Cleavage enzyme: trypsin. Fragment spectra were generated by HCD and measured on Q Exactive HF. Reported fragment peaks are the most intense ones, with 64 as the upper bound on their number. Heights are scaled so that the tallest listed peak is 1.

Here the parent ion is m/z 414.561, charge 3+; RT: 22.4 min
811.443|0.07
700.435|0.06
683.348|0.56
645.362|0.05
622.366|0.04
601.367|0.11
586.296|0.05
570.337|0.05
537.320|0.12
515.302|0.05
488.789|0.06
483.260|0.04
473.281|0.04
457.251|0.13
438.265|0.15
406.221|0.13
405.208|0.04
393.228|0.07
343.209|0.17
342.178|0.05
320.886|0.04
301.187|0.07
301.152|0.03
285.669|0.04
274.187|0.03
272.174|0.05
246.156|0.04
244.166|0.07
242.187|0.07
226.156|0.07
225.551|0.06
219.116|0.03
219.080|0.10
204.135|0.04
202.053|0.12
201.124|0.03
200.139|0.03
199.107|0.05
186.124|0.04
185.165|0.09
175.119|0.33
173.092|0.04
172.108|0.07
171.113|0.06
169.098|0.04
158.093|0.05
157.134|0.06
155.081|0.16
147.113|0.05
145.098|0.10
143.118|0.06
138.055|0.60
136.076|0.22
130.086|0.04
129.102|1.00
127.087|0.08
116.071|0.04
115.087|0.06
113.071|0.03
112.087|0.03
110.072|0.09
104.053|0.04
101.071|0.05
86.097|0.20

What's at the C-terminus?
Residue: arginine (R).

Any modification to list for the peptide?
Modified: yes (oxidation on M2).

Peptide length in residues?
Length: 11 residues.

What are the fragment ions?
175.12 -> y_1 | 246.16 -> y_2 | 343.21 -> y_3 | 172.11 -> y_3++ | 457.25 -> y_4 | 586.30 -> y_5 | 683.35 -> y_6 | 342.18 -> y_6++ | 811.44 -> y_7 | 406.22 -> y_7++ | 219.08 -> b_2 | 158.09 -> y_1-NH3 | 155.08 -> b_2-CH4SO | 393.23 -> precursor-CH4SO+++ | 86.10 -> immonium L/I | 104.05 -> immonium M | 112.09 -> immonium R-NH3

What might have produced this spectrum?
* AM[+15.9949]VLKPENPAR, probability 0.99

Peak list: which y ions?
y1, y2, y3, y4, y5, y6 and y7.

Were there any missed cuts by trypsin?
None were missed.

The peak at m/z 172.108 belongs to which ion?
m/z: 172.108 | Ion: y_3++ | Description: the last 3 residues (PAR), charge 2+